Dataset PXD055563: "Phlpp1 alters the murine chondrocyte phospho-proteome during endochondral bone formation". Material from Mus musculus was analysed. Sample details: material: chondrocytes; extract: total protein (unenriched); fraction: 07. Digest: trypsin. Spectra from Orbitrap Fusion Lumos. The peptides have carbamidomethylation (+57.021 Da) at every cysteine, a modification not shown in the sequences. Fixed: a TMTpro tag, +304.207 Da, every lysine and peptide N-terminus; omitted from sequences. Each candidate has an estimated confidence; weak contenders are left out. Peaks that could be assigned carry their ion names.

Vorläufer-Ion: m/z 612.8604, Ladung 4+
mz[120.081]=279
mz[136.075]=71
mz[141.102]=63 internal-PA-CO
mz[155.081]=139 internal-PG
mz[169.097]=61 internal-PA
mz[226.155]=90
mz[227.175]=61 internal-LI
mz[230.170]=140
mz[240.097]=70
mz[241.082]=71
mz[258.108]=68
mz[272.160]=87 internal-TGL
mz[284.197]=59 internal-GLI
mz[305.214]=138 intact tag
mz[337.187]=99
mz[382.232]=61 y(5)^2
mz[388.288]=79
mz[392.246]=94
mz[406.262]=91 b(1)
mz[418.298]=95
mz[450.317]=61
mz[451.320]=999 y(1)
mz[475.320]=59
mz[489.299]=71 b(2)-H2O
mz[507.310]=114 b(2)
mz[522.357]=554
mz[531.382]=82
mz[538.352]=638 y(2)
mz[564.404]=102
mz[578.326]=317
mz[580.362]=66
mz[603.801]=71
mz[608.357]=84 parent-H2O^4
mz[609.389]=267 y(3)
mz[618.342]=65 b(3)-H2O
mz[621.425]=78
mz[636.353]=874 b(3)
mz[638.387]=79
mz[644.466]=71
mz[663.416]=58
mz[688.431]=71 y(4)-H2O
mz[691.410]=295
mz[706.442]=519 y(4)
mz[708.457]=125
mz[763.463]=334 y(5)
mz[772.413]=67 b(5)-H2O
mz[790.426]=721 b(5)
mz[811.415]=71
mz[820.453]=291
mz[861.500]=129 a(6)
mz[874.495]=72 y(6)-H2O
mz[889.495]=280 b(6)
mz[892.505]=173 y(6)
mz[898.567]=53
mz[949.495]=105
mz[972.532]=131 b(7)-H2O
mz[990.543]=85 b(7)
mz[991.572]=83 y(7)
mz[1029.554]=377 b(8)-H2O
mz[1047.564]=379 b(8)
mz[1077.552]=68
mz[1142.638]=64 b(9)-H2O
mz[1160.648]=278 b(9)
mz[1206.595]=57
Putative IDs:
1. TTEPGVTGLILAVEGPASK - very high, 99%
Calculated mass: 2447.4132 Da
Share of listed intensity explained: 67%
Bond coverage: 15 of 18
From protein: Protein RRP5 homolog (Pdcd11, Q6NS46)
Position in protein: 982-1000
Species: Mus musculus
Order taken from the database: P4-G5, I10-A12